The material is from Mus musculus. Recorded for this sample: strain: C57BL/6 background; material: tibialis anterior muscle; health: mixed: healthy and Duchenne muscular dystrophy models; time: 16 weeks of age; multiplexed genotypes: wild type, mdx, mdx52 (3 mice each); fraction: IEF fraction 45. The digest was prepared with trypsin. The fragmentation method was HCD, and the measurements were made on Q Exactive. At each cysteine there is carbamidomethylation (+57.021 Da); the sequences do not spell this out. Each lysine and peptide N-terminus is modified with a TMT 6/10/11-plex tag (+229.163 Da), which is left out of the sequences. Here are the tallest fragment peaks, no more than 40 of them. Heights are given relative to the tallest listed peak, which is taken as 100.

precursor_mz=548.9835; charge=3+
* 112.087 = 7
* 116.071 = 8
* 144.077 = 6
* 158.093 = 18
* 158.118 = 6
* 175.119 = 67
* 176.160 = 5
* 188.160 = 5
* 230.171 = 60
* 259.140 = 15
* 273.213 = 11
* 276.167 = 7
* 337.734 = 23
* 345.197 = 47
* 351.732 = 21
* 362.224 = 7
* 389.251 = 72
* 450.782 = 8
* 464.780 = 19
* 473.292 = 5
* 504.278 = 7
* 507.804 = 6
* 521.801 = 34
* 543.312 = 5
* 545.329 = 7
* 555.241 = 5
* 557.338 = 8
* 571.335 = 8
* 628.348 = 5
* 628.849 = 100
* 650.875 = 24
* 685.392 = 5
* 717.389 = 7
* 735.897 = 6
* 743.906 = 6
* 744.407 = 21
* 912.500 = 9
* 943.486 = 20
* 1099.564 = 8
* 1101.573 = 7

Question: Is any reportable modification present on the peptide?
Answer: No.

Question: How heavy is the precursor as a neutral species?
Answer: 1643.929 Da [(m/z − 1.00728) × 3].

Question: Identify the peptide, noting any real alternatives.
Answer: DKPENVDITR
Estimated confidence: very high

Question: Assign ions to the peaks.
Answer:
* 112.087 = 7 [imm. R-NH3]
* 116.071 = 8 [none]
* 144.077 = 6 [none]
* 158.093 = 18 [y(1)-NH3]
* 158.118 = 6 [none]
* 175.119 = 67 [y(1)]
* 176.160 = 5 [none]
* 188.160 = 5 [none]
* 230.171 = 60 [whole tag]
* 259.140 = 15 [y(2)-NH3]
* 273.213 = 11 [none]
* 276.167 = 7 [y(2)]
* 337.734 = 23 [none]
* 345.197 = 47 [b(1)]
* 351.732 = 21 [b(2)²⁺]
* 362.224 = 7 [none]
* 389.251 = 72 [y(3)]
* 450.782 = 8 [none]
* 464.780 = 19 [b(4)²⁺]
* 473.292 = 5 [none]
* 504.278 = 7 [y(4)]
* 507.804 = 6 [none]
* 521.801 = 34 [b(5)²⁺]
* 543.312 = 5 [parent-NH3³⁺]
* 545.329 = 7 [none]
* 555.241 = 5 [internal PENVD]
* 557.338 = 8 [none]
* 571.335 = 8 [b(6)²⁺]
* 628.348 = 5 [none]
* 628.849 = 100 [b(7)²⁺]
* 650.875 = 24 [y(9)²⁺]
* 685.392 = 5 [b(8)²⁺]
* 717.389 = 7 [y(6)]
* 735.897 = 6 [none]
* 743.906 = 6 [none]
* 744.407 = 21 [none]
* 912.500 = 9 [none]
* 943.486 = 20 [y(8)]
* 1099.564 = 8 [none]
* 1101.573 = 7 [none]

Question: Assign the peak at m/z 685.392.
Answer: The peak at m/z 685.392 is the ion b(8)²⁺, which here means the first 8 residues (DKPENVDI), charge 2+.

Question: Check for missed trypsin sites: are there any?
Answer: Count: 0.

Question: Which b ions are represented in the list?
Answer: b1, b2, b4, b5, b6, b7 and b8.

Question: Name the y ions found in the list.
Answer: y1, y2, y3, y4, y6, y8 and y9.